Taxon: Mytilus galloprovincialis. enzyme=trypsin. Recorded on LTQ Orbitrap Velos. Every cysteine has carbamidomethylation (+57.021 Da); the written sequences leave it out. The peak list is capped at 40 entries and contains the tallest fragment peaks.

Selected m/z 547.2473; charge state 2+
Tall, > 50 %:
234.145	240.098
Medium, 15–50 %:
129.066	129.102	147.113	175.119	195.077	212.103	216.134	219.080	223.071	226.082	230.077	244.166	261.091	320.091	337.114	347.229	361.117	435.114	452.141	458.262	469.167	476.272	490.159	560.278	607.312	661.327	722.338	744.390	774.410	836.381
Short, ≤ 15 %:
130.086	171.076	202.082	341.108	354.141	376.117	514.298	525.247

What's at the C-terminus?
Lysine, symbol K.

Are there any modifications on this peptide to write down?
Negative.

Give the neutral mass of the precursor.
Applying (m/z − 1.00728) × 2 yields 1092.480 Da.

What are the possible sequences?
EQNDMELSK
Estimated confidence: 0.99
Lower-ranked matches: n/a

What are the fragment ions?
y1 (147.113), y2 (234.145), y3 (347.229), y4 (476.272), y5 (607.312), y6 (722.338), y7 (836.381), y1-18 (129.102), y1-17 (130.086), y2-18 (216.134), y4-18 (458.262), b2-18 (240.098), b3-18 (354.141), b4-18 (469.167), internal ND-28 (202.082), internal ND (230.077), internal ME (261.091), internal NDM (361.117), internal DME (376.117), internal NDME (490.159)

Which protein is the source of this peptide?
Major vault protein (MGAL_10B062589, A0A8B6C847), residues 766 to 774.

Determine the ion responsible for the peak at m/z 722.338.
Peak at m/z 722.338, assigned y6: the last 6 residues (DMELSK), charge 1+.